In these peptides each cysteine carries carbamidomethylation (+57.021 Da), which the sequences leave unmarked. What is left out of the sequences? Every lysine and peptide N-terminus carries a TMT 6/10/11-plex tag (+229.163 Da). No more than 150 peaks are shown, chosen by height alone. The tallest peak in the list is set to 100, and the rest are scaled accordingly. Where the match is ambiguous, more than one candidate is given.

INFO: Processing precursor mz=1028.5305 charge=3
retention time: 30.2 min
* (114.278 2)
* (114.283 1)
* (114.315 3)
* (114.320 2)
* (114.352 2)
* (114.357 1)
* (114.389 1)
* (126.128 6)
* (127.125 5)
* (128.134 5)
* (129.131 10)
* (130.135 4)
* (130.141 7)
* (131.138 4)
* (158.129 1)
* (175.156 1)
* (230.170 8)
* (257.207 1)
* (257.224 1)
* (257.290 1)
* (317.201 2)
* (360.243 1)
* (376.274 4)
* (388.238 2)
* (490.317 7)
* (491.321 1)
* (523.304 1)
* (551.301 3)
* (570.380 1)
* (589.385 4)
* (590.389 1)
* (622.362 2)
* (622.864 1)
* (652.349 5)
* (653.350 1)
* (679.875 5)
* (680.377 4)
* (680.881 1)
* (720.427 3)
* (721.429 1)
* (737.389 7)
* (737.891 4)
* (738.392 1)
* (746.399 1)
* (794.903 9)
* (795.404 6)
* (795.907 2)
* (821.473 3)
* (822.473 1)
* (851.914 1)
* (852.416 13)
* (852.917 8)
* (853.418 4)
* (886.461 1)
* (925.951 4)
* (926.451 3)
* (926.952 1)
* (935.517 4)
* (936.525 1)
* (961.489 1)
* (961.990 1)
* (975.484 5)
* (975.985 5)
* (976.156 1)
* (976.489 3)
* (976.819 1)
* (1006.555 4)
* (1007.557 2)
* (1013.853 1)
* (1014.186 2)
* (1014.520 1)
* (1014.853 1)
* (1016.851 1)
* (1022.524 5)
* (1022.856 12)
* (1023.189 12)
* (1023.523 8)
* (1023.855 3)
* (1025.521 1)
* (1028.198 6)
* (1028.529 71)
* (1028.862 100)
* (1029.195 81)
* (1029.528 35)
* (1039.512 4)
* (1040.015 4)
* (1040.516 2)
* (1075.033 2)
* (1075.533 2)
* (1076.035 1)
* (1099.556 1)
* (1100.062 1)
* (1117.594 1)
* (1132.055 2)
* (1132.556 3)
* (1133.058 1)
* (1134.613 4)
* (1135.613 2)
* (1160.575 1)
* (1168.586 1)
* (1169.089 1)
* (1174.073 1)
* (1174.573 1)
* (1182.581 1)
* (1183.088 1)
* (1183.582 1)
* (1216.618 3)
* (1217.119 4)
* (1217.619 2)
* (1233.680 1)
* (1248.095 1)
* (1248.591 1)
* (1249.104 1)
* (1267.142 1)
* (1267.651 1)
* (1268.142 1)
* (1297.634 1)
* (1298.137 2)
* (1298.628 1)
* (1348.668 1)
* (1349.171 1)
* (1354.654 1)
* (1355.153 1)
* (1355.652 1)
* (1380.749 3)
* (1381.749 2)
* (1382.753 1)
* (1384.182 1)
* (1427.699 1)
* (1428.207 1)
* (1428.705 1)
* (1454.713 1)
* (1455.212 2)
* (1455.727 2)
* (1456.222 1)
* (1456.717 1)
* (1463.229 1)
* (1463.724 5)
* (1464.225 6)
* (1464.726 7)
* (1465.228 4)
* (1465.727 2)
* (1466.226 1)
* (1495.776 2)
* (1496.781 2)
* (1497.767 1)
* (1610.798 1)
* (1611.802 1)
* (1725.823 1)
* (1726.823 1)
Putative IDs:
1. SAYTPHKDDDDFVQANTMVNK | 0.99
Modifications: only the fixed ones; Chemical formula: C126[13C]12H214N31[15N]3O43S; Monoisotopic mass: 3082.5638 Da; Mass error: +1.9 ppm; Intensity explained: 88%; Cleavages seen: 19 of 20; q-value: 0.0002
Fragment ions: 126.128 is reporter ion | 127.125 is reporter ion | 128.134 is reporter ion | 129.131 is reporter ion | 130.135 is reporter ion | 130.141 is reporter ion | 131.138 is reporter ion | 230.170 is whole tag | 317.201 is b1 | 360.243 is a2 | 376.274 is y1 | 388.238 is b2 | 490.317 is y2 | 491.321 is y2+i | 523.304 is a3 | 551.301 is b3 | 589.385 is y3 | 590.389 is y3+i | 622.362 is b7^2 | 622.864 is b7^2+i | 652.349 is b4 | 653.350 is b4+i | 679.875 is b8^2 | 680.377 is b8^2+i | 680.881 is b8^2+2i | 720.427 is y4 | 721.429 is y4+i | 737.389 is b9^2 | 737.891 is b9^2+i | 738.392 is b9^2+2i | 794.903 is b10^2 | 795.404 is b10^2+i | 795.907 is b10^2+2i | 821.473 is y5 | 822.473 is y5+i | 852.416 is b11^2 | 852.917 is b11^2+i | 853.418 is b11^2+2i | 886.461 is b6 | 925.951 is b12^2 | 926.451 is b12^2+i | 926.952 is b12^2+2i | 935.517 is y6 | 936.525 is y6+i | 975.484 is b13^2 | 975.985 is b13^2+i | 976.489 is b13^2+2i | 1006.555 is y7 | 1007.557 is y7+i | 1022.524 is parent-18^3 | 1022.856 is parent-17^3 | 1023.189 is parent-17^3+i | 1023.523 is parent-17^3+2i | 1023.855 is parent-17^3+3i | 1028.529 is parent^3 | 1028.862 is parent^3+i | 1029.195 is parent^3+2i | 1029.528 is parent^3+3i | 1039.512 is b14^2 | 1040.015 is b14^2+i | 1040.516 is b14^2+2i | 1075.033 is b15^2 | 1075.533 is b15^2+i | 1076.035 is b15^2+2i | 1099.556 is y15^2 | 1100.062 is y15^2+i | 1117.594 is y8-17 | 1132.055 is b16^2 | 1132.556 is b16^2+i | 1133.058 is b16^2+2i | 1134.613 is y8 | 1135.613 is y8+i | 1182.581 is b17^2 | 1183.088 is b17^2+i | 1183.582 is b17^2+2i | 1216.618 is y17^2 | 1217.119 is y17^2+i | 1217.619 is y17^2+2i | 1233.680 is y9 | 1248.095 is b18^2 | 1248.591 is b18^2+i | 1267.142 is y18^2 | 1267.651 is y18^2+i | 1297.634 is b19^2 | 1298.137 is b19^2+i | 1298.628 is b19^2+2i | 1348.668 is y19^2 | 1349.171 is y19^2+i | 1354.654 is b20^2 | 1355.153 is b20^2+i | 1355.652 is b20^2+2i | 1380.749 is y10 | 1381.749 is y10+i | 1382.753 is y10+2i | 1384.182 is y20^2 | 1495.776 is y11 | 1496.781 is y11+i | 1610.798 is y12 | 1611.802 is y12+i | 1725.823 is y13 | 1726.823 is y13+i

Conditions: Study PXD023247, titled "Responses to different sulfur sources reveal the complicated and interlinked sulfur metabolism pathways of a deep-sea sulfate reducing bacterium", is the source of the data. Organism of origin: Oceanidesulfovibrio marinus. The sample: run type: fraction series; strain: CS1; material: cells. The digestion used trypsin. Mass spectrometer Q Exactive Plus, fragmentation HCD.